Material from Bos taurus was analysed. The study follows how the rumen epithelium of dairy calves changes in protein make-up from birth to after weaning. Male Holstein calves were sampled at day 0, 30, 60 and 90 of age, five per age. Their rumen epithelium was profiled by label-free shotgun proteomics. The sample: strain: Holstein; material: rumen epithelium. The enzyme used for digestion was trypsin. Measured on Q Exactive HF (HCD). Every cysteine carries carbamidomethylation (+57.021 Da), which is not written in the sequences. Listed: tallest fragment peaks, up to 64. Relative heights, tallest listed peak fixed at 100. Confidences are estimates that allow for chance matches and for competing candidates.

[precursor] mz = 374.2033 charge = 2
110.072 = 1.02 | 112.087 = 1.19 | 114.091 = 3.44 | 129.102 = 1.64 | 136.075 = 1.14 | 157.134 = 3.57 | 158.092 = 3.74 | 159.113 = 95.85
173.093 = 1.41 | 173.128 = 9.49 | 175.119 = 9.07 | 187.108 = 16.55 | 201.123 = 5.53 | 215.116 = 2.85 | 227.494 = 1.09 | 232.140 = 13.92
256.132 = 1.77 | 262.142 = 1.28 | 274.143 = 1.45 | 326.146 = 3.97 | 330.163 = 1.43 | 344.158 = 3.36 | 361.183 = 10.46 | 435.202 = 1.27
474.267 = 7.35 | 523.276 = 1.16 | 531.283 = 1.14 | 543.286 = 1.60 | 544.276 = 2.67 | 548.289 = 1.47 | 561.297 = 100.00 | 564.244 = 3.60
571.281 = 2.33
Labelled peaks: 175.12 y1, 232.14 y2, 361.18 y3, 474.27 y4, 561.30 y5, 187.11 b2, 274.14 b3, 158.09 y1-NH3, 215.12 y2-NH3, 344.16 y3-NH3, 543.29 y5-H2O, 544.28 y5-NH3, 256.13 b3-H2O, 159.11 a2, 173.13 internal SL-CO, 201.12 internal SL, 330.16 internal SLE, 112.09 Imm-R-NH3
Top hit: SVSLEGR (very high, 99%)
Mods: none
Explained intensity: 91%
Bonds covered: 5 of 6
Protein: Alpha-2-macroglobulin like 1 (A2ML1, F1MB32)
Protein's organism: Bos taurus
Observed mass: 746.392 Da